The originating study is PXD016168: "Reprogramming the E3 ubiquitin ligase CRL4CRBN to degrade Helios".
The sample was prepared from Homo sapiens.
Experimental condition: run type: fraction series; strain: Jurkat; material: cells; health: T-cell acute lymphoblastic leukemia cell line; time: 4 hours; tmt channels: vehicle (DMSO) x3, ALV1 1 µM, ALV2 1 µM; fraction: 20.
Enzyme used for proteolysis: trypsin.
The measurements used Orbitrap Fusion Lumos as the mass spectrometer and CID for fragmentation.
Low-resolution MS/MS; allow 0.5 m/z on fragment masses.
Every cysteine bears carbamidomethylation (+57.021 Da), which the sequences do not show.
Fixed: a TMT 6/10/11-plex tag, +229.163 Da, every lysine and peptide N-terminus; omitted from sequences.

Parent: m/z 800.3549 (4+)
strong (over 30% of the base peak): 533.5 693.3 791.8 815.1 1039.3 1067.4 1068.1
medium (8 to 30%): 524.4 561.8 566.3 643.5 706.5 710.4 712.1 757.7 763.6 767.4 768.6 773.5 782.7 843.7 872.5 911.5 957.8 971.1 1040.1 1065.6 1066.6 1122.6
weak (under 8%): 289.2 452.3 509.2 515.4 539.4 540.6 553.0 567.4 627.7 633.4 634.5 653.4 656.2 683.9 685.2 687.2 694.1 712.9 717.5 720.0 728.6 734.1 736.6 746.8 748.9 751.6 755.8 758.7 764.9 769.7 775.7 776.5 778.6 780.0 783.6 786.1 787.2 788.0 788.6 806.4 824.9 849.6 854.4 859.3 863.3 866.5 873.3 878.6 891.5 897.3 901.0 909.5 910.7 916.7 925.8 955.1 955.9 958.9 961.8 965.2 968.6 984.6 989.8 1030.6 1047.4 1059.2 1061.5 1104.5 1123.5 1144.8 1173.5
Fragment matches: y4 at 452.3; y5 at 509.2; y6 at 566.3; y7 at 653.4; y8 at 710.4; y9 at 767.4; y10 at 854.4; y11 at 911.5; y13 at 1065.6; y13++ at 533.5; y14 at 1122.6; y14++ at 561.8; y15++ at 643.5; y18++ at 757.7; b14++ at 815.1; b15++ at 843.7; b18++ at 957.8; b19++ at 1039.3; b20++ at 1067.4; y14-H2O at 1104.5; y6 M+1 at 567.4; y13 M+1 at 1066.6; y14 M+1 at 1123.5
Leading candidate: SGN[Deamidated]FGGSRNM[Oxidation]GGPYGGGNYGPGGSGGSGGYGGR (about even); else SGNFGGSRN[Deamidated]M[Oxidation]GGPYGGGNYGPGGSGGSGGYGGR (less likely)
The doubt is over which residue is modified.
Measured neutral mass: 3197.390 Da